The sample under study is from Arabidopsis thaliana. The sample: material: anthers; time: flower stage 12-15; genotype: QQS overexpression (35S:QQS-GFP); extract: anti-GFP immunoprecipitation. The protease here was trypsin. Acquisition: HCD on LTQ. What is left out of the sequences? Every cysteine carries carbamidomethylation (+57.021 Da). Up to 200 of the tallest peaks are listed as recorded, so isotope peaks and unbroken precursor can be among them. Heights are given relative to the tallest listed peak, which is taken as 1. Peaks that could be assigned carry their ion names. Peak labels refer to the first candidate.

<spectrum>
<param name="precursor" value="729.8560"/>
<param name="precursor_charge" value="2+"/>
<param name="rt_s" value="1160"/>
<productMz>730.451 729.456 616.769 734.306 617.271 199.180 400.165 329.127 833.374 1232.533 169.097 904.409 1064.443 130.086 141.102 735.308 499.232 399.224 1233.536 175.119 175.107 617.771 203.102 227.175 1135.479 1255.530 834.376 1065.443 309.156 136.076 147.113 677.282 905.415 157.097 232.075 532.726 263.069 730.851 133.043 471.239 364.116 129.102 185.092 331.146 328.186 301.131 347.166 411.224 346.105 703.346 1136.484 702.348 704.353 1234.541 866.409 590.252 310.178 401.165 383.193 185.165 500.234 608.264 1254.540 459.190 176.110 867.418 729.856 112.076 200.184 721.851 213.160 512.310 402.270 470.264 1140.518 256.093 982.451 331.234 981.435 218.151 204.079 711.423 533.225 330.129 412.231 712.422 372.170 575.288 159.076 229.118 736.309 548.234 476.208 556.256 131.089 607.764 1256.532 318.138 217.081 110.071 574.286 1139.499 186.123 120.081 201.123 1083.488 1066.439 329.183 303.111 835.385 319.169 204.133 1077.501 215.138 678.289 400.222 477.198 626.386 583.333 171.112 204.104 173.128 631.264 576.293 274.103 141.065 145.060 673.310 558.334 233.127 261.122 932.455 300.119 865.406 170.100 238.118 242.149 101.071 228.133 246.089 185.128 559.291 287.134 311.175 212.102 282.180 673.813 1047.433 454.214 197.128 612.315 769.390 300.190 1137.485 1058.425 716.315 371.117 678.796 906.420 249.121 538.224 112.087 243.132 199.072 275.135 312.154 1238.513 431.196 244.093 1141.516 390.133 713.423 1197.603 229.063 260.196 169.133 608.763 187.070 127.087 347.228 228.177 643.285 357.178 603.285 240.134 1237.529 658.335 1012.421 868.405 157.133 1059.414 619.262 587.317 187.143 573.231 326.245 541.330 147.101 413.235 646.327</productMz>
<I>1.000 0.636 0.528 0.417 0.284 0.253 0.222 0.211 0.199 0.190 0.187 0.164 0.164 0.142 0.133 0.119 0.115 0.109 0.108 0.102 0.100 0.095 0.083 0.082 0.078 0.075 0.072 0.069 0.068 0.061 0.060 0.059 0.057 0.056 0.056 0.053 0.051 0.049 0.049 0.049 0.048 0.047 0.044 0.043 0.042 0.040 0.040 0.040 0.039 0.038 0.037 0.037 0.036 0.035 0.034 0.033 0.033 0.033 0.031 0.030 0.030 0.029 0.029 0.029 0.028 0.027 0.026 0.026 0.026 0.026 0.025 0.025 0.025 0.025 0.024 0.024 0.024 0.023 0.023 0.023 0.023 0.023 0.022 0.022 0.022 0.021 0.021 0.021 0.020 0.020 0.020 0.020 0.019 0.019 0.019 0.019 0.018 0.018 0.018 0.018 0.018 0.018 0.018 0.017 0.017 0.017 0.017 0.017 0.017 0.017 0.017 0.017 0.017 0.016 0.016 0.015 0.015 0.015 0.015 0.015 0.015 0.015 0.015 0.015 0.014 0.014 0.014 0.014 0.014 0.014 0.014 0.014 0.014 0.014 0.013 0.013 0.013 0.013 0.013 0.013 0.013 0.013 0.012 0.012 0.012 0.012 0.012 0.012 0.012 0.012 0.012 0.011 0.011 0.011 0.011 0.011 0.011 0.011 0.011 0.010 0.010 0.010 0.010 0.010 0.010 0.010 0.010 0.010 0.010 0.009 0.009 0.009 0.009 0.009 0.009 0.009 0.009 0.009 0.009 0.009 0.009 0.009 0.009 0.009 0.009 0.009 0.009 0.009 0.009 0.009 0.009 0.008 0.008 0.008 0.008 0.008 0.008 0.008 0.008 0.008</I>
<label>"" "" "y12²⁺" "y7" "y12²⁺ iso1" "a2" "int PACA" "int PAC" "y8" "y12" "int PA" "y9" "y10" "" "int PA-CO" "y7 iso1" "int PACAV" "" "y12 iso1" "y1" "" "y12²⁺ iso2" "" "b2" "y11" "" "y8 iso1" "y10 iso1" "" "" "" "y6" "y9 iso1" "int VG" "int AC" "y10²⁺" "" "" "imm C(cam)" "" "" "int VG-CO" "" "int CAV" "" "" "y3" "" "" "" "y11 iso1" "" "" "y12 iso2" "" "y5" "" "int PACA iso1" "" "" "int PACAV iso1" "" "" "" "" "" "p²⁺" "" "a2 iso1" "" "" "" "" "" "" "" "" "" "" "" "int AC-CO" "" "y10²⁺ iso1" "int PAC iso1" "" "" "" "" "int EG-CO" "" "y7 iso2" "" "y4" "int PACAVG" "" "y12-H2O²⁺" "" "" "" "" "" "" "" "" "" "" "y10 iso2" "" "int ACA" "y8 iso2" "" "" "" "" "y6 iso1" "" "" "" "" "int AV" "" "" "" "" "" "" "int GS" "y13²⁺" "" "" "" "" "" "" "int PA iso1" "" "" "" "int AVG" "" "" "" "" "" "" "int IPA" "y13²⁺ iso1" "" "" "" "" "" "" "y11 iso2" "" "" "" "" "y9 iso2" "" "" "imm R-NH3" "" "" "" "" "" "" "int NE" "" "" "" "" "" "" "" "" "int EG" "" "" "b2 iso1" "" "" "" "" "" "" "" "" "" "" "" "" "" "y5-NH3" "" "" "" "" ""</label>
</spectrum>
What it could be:
1. LIPACAVGSNEGDR (99%)
PTMs: only the fixed ones
Elemental formula: C59H99N19O22S
Theoretical neutral mass: 1457.6933 Da
Error: +2.9 ppm
Matched intensity: 51%
Bonds covered: 12 of 13
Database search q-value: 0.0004
Measured neutral mass: 1457.697 Da
Termini: one end was not made by the enzyme